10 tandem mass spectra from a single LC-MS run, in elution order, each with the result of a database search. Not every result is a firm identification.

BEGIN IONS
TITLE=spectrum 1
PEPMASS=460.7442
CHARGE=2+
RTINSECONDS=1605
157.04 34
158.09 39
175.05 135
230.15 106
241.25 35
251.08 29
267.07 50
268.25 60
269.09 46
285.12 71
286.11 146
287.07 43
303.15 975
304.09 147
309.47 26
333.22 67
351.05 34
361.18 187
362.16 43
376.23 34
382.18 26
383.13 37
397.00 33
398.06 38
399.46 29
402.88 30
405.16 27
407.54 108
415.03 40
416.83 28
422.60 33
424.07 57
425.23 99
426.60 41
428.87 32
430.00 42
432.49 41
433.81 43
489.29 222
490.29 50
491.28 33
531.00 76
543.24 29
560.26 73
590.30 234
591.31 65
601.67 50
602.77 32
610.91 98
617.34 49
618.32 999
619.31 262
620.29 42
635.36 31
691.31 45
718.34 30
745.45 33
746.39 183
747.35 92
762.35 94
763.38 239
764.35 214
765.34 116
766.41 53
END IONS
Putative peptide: unknown

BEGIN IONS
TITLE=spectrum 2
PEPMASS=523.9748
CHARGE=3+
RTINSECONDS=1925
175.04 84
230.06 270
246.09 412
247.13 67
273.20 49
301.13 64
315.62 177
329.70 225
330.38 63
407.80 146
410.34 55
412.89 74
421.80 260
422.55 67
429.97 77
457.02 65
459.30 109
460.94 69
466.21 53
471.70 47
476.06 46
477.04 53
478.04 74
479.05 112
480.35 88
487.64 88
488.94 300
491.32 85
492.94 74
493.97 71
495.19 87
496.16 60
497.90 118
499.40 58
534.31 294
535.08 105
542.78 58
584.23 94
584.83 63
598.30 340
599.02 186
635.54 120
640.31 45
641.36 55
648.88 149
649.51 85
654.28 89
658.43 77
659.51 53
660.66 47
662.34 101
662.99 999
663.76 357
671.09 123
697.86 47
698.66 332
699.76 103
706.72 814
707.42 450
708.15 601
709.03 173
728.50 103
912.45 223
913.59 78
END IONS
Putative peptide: [TMT6plex]-AK[TMT6plex]PSPQQEAR, probability 0.95
Theoretical neutral mass: 1568.9040 Da | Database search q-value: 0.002
Interpreted peaks: 175.04 y1 +R | 246.09 y2 +A | 728.50 y6 | 912.45 y8 +PS | 457.02 y8^2 | 635.54 y9^2 +K[TMT6plex] | 301.13 b1 +[TMT6plex]-A | 658.43 b2 +K[TMT6plex] | 329.70 b2^2 | 421.80 b4^2 +PS | 534.31 b6^2 +PQ | 598.30 b7^2 +Q | 662.99 b8^2 +E | 698.66 b9^2 +A | 641.36 b2-NH3 | 273.20 a1 | 913.59 y8+i

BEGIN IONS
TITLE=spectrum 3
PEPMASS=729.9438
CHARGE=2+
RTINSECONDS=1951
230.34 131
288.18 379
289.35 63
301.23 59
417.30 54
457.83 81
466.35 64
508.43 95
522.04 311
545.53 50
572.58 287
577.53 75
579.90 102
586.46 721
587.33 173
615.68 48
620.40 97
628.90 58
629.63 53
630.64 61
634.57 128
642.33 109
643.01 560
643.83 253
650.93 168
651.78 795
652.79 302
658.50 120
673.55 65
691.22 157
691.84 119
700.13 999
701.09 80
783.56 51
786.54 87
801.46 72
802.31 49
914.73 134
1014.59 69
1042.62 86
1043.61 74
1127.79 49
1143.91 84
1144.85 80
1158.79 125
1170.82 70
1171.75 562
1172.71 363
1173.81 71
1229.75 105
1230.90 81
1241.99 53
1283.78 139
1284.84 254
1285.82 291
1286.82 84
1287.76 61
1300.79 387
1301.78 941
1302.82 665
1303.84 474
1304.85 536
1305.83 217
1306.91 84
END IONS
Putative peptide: [TMT6plex]-AK[TMT6plex]QQQELR, probability 0.95
Theoretical neutral mass: 1457.8720 Da | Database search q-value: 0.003
Interpreted peaks: 288.18 y2 +LR | 417.30 y3 +E | 545.53 y4 +Q | 673.55 y5 +Q | 801.46 y6 +Q | 1158.79 y7 +K[TMT6plex] | 579.90 y7^2 | 301.23 b1 +[TMT6plex]-A | 658.50 b2 +K[TMT6plex] | 786.54 b3 +Q | 914.73 b4 +Q | 457.83 b4^2 | 1042.62 b5 +Q | 522.04 b5^2 | 1171.75 b6 +E | 586.46 b6^2 | 1284.84 b7 +L | 643.01 b7^2 | 783.56 y6-H2O | 630.64 a2 | 1172.71 b6+i

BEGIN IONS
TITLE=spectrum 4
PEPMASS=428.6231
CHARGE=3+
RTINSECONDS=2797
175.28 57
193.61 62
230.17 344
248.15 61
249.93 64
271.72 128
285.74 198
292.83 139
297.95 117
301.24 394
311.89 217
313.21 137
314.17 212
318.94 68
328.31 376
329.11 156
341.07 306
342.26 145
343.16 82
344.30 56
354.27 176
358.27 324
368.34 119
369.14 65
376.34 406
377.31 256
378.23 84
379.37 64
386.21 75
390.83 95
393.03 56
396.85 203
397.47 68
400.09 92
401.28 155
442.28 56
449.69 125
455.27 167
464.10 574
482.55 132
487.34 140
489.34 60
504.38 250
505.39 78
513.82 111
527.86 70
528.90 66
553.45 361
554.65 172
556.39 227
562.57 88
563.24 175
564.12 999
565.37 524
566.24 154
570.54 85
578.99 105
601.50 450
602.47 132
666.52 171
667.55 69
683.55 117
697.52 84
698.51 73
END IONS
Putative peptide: [TMT6plex]-RLALPQK[TMT6plex], probability 0.80
Interpreted peaks: 376.34 y1 +K[TMT6plex] | 504.38 y2 +Q | 601.50 y3 +P | 301.24 y3^2 | 386.21 b1 +[TMT6plex]-R | 570.54 b3 +LA | 285.74 b3^2 | 683.55 b4 +L | 390.83 b5^2 +P | 487.34 y2-NH3 | 553.45 b3-NH3 | 505.39 y2+i | 602.47 y3+i

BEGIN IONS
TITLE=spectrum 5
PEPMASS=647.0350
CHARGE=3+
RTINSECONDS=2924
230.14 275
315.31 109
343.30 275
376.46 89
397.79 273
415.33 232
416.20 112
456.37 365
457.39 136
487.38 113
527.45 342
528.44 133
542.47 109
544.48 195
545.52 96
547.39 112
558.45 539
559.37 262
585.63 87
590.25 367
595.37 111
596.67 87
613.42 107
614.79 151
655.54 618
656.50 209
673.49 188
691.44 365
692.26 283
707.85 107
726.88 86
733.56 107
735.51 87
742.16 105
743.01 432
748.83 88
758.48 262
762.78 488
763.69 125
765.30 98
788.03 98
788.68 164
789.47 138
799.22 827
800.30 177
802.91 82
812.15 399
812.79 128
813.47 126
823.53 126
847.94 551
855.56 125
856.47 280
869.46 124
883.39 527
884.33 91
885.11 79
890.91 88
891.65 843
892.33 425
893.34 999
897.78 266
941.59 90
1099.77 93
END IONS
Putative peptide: [TMT6plex]-LLAQPASAERDAAVAAR, probability 0.99
Theoretical neutral mass: 1938.0850 Da | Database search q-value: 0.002
Interpreted peaks: 487.38 y5 | 558.45 y6 +A | 673.49 y7 +D | 415.33 y8^2 +R | 799.22 y16^2 | 343.30 b1 +[TMT6plex]-L | 456.37 b2 +L | 527.45 b3 +A | 655.54 b4 +Q | 823.53 b6 +PA | 691.44 b11^2 | 726.88 b12^2 +A | 762.78 b13^2 +A | 812.15 b14^2 +V | 847.94 b15^2 +A | 883.39 b16^2 +A | 941.59 y9-NH3 | 735.51 b5-NH3 | 315.31 a1 | 457.39 b2+i | 528.44 b3+i | 559.37 y6+i | 656.50 b4+i

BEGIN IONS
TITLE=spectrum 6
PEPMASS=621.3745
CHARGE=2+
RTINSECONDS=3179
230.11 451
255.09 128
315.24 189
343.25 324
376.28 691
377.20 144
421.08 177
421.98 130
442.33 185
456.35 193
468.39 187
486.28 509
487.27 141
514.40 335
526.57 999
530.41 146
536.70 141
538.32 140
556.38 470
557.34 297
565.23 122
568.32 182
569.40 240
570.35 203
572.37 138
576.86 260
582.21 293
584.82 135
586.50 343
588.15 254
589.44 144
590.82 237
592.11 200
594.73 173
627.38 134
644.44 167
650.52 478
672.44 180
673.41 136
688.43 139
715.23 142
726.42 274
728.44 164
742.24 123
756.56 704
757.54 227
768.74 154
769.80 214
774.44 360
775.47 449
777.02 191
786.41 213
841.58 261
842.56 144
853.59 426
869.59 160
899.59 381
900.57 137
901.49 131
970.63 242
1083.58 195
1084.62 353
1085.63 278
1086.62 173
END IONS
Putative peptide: [TMT6plex]-IINGELTPR, probability 0.90
Theoretical neutral mass: 1240.7342 Da | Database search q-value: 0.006
Interpreted peaks: 486.28 y4 | 672.44 y6 +GE | 786.41 y7 +N | 899.59 y8 +I | 343.25 b1 +[TMT6plex]-I | 456.35 b2 +I | 627.38 b4 +NG | 756.56 b5 +E | 869.59 b6 +L | 970.63 b7 +T | 315.24 a1 | 487.27 y4+i | 757.54 b5+i | 900.57 y8+i

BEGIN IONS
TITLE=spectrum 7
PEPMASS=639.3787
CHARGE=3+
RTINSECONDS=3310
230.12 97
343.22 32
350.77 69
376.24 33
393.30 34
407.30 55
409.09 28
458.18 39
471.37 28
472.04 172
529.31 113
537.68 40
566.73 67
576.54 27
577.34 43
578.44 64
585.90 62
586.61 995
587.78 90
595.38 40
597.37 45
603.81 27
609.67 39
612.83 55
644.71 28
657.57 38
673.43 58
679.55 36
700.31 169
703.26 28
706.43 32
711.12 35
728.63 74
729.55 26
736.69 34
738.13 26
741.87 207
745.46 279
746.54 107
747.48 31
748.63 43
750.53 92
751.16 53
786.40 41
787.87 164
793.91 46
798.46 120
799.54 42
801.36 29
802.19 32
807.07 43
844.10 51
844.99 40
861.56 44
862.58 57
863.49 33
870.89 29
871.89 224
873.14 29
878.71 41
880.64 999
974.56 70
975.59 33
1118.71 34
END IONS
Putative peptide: [TMT6plex]-IK[TMT6plex]LENDVQTLER, probability 0.85
Theoretical neutral mass: 1915.1144 Da | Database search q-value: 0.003
Interpreted peaks: 745.46 y6 | 974.56 y8 +ND | 787.87 y11^2 +K[TMT6plex]LE | 343.22 b1 +[TMT6plex]-I | 472.04 b4^2 +K[TMT6plex]LE | 529.31 b5^2 +N | 586.61 b6^2 +D | 750.53 b9^2 +VQT | 807.07 b10^2 +L | 871.89 b11^2 +E | 700.31 b8^2 or b2 | 741.87 b9-H2O^2 or b9-NH3^2 | 798.46 b10-NH3^2 or b10-H2O^2 | 746.54 y6+i | 975.59 y8+i

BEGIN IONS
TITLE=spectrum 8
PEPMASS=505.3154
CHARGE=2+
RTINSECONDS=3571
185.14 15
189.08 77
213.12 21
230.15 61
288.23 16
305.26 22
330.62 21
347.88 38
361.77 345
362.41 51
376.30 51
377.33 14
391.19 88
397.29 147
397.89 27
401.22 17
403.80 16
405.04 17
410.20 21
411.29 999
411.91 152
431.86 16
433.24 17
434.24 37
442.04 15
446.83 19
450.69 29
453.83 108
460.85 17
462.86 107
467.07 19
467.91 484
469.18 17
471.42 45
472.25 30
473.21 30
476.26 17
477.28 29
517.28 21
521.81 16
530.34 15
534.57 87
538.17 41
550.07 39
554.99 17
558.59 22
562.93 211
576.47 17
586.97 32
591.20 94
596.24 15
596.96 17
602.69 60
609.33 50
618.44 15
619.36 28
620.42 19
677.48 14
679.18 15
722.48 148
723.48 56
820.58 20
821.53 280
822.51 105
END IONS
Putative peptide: unassigned

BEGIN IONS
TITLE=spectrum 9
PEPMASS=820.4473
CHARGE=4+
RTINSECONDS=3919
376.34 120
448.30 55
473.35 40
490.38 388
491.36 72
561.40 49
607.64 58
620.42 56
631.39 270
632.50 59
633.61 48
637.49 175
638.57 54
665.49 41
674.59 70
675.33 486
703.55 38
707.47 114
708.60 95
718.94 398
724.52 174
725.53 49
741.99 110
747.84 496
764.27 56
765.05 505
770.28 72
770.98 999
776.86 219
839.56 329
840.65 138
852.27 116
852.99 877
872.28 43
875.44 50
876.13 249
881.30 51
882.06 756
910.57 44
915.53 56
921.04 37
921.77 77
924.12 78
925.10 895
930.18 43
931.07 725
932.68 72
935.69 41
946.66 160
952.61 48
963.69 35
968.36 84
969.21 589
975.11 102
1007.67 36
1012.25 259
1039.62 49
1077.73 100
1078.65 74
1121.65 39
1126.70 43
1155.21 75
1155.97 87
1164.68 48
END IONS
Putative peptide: [TMT6plex]-K[TMT6plex]K[TMT6plex]QAAAQDAYGAMMSSLDSFNK[TMT6plex], probability 0.99
Theoretical neutral mass: 3277.7610 Da | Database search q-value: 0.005
Interpreted peaks: 376.34 y1 +K[TMT6plex] | 490.38 y2 +N | 637.49 y3 +F | 724.52 y4 +S | 839.56 y5 +D | 952.61 y6 +L | 1039.62 y7 +S | 1126.70 y8 +S | 876.13 y14^2 | 765.05 b8^2 | 882.06 b10^2 +AY | 910.57 b11^2 +G | 631.39 b12^3 +A | 747.84 b15^3 +MMS | 776.86 b16^3 +S | 707.47 y4-NH3 or b7^2 | 491.36 y2+i | 638.57 y3+i | 725.53 y4+i

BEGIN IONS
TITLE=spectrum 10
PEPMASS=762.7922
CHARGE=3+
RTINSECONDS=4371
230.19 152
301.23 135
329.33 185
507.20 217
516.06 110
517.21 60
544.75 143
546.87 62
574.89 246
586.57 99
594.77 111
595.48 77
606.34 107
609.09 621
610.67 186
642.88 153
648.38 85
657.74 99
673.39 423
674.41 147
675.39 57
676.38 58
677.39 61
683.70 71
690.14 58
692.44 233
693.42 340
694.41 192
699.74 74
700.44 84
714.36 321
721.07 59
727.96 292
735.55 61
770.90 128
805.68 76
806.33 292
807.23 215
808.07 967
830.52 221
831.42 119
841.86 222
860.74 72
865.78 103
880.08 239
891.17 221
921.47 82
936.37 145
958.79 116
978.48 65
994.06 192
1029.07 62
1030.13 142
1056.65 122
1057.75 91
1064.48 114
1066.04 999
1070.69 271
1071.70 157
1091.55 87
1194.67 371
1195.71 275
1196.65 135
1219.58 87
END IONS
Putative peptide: [TMT6plex]-AASVDK[TMT6plex]GEPLLAFLLQR, probability 0.85
Theoretical neutral mass: 2285.3513 Da | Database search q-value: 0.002
Interpreted peaks: 676.38 y5 | 860.74 y7 +LA | 1070.69 y9 +PL | 994.06 y16^2 | 301.23 b1 +[TMT6plex]-A | 673.39 b5 | 516.06 b6^2 +K[TMT6plex] | 609.09 b8^2 +GE | 657.74 b9^2 +P | 714.36 b10^2 +L | 770.90 b11^2 +L | 806.33 b12^2 +A | 936.37 b14^2 +FL | 1056.65 b16^2 +LQ | 648.38 b9-H2O^2 | 674.41 b5+i | 1071.70 y9+i

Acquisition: This one is from Pelagomonas calceolata. The study examines how the marine pelagophyte Pelagomonas calceolata acclimates to combined iron and light limitation. Cultures grown at high or low light and iron replete, deplete, or iron-resupplied were sampled at day and night for TMT-labelled proteomics, pooled into five TMT 10-plex sets with internal reference channels and fractionated by high-pH chromatography. Cell pellets lysed, proteins reduced, alkylated, trypsin digested, C18 desalted, TMT10plex labelled with pooled reference channels, five sets fractionated by high-pH C18 and analysed on an LTQ Orbitrap Velos. Proteins were subjected to digestion with trypsin. The measurements used LTQ Orbitrap Velos as the mass spectrometer and CID for fragmentation. Low-resolution MS/MS; allow 0.5 m/z on fragment masses.